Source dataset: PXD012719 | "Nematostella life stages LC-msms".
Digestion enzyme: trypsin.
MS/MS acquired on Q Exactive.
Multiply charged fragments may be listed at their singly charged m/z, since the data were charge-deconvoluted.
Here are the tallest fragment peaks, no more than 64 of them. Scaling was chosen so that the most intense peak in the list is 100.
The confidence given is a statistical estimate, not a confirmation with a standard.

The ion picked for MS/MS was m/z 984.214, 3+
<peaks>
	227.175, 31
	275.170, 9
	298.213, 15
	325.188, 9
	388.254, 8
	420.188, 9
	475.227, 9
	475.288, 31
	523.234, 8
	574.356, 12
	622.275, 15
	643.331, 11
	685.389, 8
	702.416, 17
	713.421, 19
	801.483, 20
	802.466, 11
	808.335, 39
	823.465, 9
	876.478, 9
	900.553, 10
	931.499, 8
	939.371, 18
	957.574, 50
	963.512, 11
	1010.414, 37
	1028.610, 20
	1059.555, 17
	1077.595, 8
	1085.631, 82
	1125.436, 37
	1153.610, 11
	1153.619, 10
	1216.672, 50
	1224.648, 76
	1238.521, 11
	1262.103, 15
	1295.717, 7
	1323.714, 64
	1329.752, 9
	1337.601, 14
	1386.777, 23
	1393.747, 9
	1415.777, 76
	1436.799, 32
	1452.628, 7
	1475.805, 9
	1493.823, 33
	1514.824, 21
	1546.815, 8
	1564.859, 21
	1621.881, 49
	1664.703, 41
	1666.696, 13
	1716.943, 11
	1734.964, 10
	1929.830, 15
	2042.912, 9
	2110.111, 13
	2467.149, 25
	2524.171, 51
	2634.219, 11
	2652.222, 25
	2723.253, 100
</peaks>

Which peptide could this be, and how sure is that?
1. FGNPARPINSVAVLGAGLMGAGVVQVSLQK (confidence 99%)

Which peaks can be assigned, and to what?
275.17 = y2 | 325.19 = internal PIN | 388.25 = y3 | 475.29 = y4 | 574.36 = y5 | 643.33 = b6 | 685.39 = y6-NH3 | 702.42 = y6 | 801.48 = y7 | 900.55 = y8 | 957.57 = y9 | 1028.61 = y10 | 1085.63 = y11 | 1153.61 = b11 | 1216.67 = y12 | 1224.65 = b12 | 1295.72 = a13 | 1323.71 = b13 | 1329.75 = y13 | 1386.78 = y14 | 1436.80 = b14 | 1475.81 = b15-H2O | 1493.82 = b15 | 1514.82 = y16 | 1564.86 = b16 | 1621.88 = b17 | 1716.94 = b18-H2O | 1734.96 = b18

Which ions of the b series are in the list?
b6, b11, b12, b13, b14, b15, b16, b17 and b18.

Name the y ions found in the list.
y2, y3, y4, y5, y6, y7, y8, y9, y10, y11, y12, y13, y14 and y16.

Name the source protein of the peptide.
enoyl-CoA hydratase (NEMVEDRAFT_v1g189124, A7SF39), residues 365 to 394.

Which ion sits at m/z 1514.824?
m/z 1514.824, ion y16, the last 16 residues (GAGLMGAGVVQVSLQK), charge 1+.